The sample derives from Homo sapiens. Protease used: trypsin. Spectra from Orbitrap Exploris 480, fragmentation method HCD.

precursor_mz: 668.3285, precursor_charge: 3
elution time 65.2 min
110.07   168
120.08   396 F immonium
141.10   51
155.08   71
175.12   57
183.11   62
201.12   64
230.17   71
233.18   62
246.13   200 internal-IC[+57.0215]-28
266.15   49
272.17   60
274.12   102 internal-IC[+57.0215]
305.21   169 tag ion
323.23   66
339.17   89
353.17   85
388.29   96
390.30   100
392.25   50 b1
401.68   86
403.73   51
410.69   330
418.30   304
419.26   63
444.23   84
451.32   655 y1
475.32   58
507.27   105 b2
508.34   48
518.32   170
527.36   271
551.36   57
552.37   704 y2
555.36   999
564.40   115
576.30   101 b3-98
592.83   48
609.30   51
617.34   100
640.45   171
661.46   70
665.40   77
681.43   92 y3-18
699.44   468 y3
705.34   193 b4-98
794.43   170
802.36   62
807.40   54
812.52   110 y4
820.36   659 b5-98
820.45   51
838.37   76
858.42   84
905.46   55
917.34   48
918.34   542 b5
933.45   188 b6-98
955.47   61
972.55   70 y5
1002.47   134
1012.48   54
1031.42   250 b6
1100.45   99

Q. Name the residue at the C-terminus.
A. Lysine [K].

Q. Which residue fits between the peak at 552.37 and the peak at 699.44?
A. Gap 147.07: phenylalanine (F), residue mass 147.07.

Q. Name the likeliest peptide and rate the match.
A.
* [+304.2071]-SDS[+79.9663]EDIC[+57.0215]LFTK[+304.2071] (99%)

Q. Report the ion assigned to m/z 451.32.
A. The annotation at m/z 451.32 is y1, which stands for the last residue (K), charge 1+.